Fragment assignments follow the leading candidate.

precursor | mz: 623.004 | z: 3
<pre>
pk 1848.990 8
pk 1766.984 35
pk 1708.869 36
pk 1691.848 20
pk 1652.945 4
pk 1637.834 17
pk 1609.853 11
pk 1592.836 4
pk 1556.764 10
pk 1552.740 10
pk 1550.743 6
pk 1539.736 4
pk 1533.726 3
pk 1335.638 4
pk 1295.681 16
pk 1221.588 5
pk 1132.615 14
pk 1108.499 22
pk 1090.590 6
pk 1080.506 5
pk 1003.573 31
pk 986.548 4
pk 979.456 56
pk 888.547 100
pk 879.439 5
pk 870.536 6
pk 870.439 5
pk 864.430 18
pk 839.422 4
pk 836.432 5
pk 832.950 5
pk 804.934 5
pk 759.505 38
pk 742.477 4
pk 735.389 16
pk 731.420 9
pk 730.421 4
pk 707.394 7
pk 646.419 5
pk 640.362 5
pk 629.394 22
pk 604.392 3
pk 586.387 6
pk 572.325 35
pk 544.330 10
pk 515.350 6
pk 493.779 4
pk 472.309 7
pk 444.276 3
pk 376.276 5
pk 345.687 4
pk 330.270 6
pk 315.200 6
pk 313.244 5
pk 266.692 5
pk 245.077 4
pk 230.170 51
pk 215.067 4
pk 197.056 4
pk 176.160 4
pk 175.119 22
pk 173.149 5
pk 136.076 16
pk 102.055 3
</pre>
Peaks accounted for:
y1	175.119
y2++	266.692
y3	646.419
y4	759.505
y5	888.547
y6	1003.573
y7	1132.615
y8	1295.681
b2	572.325
b3	735.389
b4	864.430
b5	979.456
b6	1108.499
b7	1221.588
b8	1335.638
y2-NH3	515.350
y3-NH3	629.394
y3-NH3++	315.200
y4-NH3	742.477
y5-H2O	870.536
y6-NH3	986.548
y6-NH3++	493.779
a2	544.330
a3	707.394
a4	836.432
a6	1080.506
int. ED	245.077
int. NK(+229.16)	472.309
immonium E	102.055
immonium Y	136.076
tag ion	230.170
Top hit: (+229.16)-NK(+100.02)YEDEINK(+229.16)R (90%)
Chemical formula: C75[13C]8H133N19[15N]2O27
Monoisotopic mass: 1865.9889 Da
Share of listed intensity explained: 67%
Neutral mass: 1865.990 Da
Order not shown by the fragments: N1-K2

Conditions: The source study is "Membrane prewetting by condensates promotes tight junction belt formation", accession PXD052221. The sample comes from Canis lupus familiaris. Sample details: strain: MDCK-II. Enzyme: trypsin. Acquisition instrument: Orbitrap Fusion Lumos.